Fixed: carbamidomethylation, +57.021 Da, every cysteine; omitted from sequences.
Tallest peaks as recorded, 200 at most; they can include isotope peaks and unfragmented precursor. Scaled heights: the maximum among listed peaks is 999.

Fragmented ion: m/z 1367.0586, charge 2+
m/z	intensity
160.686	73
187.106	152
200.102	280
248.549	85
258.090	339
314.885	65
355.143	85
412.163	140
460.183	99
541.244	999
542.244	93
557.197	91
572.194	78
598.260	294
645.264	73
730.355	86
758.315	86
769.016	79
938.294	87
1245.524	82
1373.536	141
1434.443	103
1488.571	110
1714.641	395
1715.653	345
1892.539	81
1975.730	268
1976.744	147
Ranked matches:
- AQVGCEITCPEN(deam)SHYEVCGPPCPA: 90%
Formula: C112H169N31O41S4
Explained intensity: 82%
Protein match: IgGFc-binding protein (FCGBP, Q9Y6R7)
Precursor neutral mass: 2732.103 Da
Order taken from the database: A1-Q2, V3-E6, T8-C9, P10-E11, S13-C18, P20-C22, P23-A24
Interpreted peaks: y2 187.106, b2 200.102, internal-CP 258.090, internal-PPC 355.143, internal-CGPP 412.163, internal-GCEI 460.183, y5 541.244, y5 isotope 542.244, y6 598.260, b6 645.264, b11 1245.524, y12 1373.536, y13 1488.571, y15 1714.641, y15 isotope 1715.653, y17 1975.730, y17 isotope 1976.744

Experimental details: The sample under study is from Homo sapiens. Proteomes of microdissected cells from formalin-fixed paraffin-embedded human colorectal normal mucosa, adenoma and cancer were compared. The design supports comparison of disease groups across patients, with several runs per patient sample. Fragmentation | HCD.